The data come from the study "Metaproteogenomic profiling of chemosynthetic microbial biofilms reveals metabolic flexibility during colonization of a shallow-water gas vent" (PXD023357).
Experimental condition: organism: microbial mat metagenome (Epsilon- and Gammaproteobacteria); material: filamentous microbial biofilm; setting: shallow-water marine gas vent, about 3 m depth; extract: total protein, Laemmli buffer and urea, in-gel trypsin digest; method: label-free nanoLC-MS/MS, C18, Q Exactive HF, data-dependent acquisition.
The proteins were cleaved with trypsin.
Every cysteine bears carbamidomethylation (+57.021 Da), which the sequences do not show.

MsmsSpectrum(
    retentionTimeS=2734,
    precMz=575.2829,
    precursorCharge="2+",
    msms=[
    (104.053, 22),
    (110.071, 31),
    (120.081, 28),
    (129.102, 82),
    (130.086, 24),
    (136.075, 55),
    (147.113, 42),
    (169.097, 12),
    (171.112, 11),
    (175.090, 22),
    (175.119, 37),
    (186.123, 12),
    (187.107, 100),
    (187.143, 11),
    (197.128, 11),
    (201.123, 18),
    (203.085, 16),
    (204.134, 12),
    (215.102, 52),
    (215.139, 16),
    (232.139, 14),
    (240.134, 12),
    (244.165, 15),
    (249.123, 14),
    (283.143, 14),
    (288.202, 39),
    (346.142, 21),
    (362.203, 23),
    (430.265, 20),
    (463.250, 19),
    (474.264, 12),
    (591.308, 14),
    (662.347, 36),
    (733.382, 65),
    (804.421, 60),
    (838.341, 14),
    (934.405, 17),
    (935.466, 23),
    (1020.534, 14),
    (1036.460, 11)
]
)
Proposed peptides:
1. DVMAAAQTGTGK [very strong]
PTMs: none
Formula: C46H80N14O18S
Error: +1.5 ppm
Cleavages seen: 9 of 11
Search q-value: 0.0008
Precursor neutral mass: 1148.551 Da
Residues whose order the peaks leave open: D1-V2, G9-T10
Assignments: 104.053 (imm M); 129.102 (y1-H2O); 130.086 (y1-NH3); 147.113 (y1); 175.090 (internal MA-CO); 186.123 (y2-H2O); 187.107 (a2); 203.085 (internal MA); 204.134 (y2); 215.102 (b2); 346.142 (b3); 362.203 (y4); 463.250 (y5); 591.308 (y6); 662.347 (y7); 733.382 (y8); 804.421 (y9); 935.466 (y10)